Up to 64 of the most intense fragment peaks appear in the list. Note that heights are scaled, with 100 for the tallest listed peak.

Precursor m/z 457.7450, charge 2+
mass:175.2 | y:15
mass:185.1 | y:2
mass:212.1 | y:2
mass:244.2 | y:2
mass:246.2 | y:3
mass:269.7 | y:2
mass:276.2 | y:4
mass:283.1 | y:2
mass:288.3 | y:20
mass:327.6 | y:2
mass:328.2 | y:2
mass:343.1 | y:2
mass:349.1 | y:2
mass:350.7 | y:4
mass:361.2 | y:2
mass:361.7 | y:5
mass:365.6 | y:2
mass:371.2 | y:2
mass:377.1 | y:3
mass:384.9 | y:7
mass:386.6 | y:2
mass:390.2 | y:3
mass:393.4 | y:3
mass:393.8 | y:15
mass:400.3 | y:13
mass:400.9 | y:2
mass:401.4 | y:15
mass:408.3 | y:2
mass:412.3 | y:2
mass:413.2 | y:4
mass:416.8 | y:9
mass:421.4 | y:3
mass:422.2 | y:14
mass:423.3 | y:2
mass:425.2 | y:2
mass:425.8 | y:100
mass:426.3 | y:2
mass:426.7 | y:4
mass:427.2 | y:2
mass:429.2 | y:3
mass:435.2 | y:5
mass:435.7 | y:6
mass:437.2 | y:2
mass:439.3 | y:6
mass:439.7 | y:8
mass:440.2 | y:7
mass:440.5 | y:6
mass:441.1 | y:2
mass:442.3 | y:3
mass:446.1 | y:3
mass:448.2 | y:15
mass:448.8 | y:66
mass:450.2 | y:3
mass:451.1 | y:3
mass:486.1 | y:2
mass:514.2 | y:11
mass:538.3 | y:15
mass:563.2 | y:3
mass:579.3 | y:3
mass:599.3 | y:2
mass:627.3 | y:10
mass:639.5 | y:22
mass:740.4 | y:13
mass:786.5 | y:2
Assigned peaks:
m/z 175.2: y(1)
m/z 288.3: y(2)
m/z 401.4: y(3)
m/z 538.3: y(4)
m/z 639.5: y(5)
m/z 786.5: y(6)
m/z 393.8: y(6)++
m/z 422.2: y(7)++
m/z 276.2: b(3)
m/z 377.1: b(4)
m/z 514.2: b(5)
m/z 627.3: b(6)
m/z 740.4: b(7)
m/z 599.3: a(6)
m/z 448.8: precursor-H2O++
Shortlist:
- AGM[Oxidation]THILR | secure
Formula: C38H67N13O11S | Calculated monoisotopic mass: 913.4804 Da | Precursor error: -5.4 ppm | Source protein: 60S ribosomal protein L3 (AB1Y20_021174, A0AB34JLI9) | Location: 51-58 | Protein's organism: Prymnesium parvum | Measured neutral mass: 913.475 Da | Order taken from the database: none

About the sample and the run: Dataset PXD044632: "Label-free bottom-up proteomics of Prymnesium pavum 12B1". organism=Prymnesium parvum. Sample details: strain: 12B1; material: lyophilized cell pellet; extract: tryptic peptides (urea/SDS lysate). Digested with trypsin. Tandem mass spectra were obtained on Orbitrap Fusion by means of CID fragmentation. Fragment masses are of low resolution, good to about 0.5 m/z.